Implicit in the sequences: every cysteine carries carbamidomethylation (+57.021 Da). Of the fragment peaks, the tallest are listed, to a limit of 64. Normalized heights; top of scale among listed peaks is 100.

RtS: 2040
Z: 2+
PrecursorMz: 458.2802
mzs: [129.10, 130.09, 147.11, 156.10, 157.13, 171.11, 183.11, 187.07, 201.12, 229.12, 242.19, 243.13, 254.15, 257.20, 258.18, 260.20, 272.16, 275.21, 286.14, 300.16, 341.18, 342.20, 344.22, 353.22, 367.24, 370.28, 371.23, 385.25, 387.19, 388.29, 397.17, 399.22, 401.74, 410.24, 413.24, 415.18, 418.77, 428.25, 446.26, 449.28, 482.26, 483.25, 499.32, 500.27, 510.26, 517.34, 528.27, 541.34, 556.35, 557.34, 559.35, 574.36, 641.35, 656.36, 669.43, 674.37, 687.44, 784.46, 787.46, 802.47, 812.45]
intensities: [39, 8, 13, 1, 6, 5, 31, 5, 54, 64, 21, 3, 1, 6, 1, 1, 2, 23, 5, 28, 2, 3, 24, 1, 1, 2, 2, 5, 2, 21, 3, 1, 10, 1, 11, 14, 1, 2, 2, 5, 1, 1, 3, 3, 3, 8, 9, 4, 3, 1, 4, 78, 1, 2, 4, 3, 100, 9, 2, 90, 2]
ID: LDLGELKK
Match confidence: high, 98%
Mods: none
Formula: C41H74N10O13
Calculated monoisotopic mass: 914.5437 Da
Mass error: +2.4 ppm
Intensity explained: 89%
Cleavages seen: 7 of 7
Order not fixed by the main ion series: none
Interpreted peaks:
y1-H2O: 129.10
y1-NH3: 130.09
y1: 147.11
internal LG: 171.11
internal GE: 187.07
a2: 201.12
b2: 229.12
internal LK: 242.19
internal EL: 243.13
y2-H2O: 257.20
y2-NH3: 258.18
y2: 275.21
internal DLG: 286.14
internal LGE: 300.16
b3: 342.20
y6^2: 344.22
y3-H2O: 370.28
a4: 371.23
y3: 388.29
b4: 399.22
y7^2: 401.74
internal LGEL: 413.24
internal DLGE: 415.18
internal GELK: 428.25
parent-H2O^2: 449.28
y4-H2O: 499.32
a5: 500.27
b5-H2O: 510.26
y4: 517.34
b5: 528.27
y5-H2O: 556.35
y5: 574.36
b6: 641.35
y6-H2O: 669.43
y6: 687.44
y7-H2O: 784.46
y7: 802.47

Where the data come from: Sample: Homo sapiens. The digestion used trypsin. Fragmentation = HCD.